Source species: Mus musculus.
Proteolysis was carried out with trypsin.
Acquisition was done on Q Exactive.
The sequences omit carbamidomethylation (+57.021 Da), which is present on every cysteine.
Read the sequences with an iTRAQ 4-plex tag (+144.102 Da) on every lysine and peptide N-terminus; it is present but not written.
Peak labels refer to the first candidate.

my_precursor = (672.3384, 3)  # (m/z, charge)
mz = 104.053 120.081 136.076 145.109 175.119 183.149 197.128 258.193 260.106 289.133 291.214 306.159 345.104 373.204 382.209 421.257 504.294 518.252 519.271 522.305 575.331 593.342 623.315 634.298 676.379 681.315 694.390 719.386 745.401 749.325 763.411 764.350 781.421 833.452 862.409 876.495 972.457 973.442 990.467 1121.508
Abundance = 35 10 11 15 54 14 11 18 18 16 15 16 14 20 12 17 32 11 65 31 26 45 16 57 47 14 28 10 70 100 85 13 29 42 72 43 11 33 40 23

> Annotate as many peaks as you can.
175.119 is y1 +R; 306.159 is y2 +M; 519.271 is y4 +NV; 634.298 is y5 +D; 749.325 is y6 +D; 862.409 is y7 +I; 990.467 is y8 +Q; 1121.508 is y9 +M; 258.193 is b1 +L; 421.257 is b2 +Y; 522.305 is b3 +T; 593.342 is b4 +A; 694.390 is b5 +T; 781.421 is b6 +S; 289.133 is y2-NH3; 972.457 is y8-H2O; 973.442 is y8-NH3; 504.294 is b3-H2O; 575.331 is b4-H2O; 676.379 is b5-H2O; 763.411 is b6-H2O; 876.495 is b7-H2O; 260.106 is internal-MQ; 345.104 is internal-DDN; 104.053 is M immonium; 136.076 is Y immonium; 145.109 is intact tag

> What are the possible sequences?
* LYTATSLMQIDDNVMR: near certain

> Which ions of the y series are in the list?
y1, y2, y4, y5, y6, y7, y8 and y9.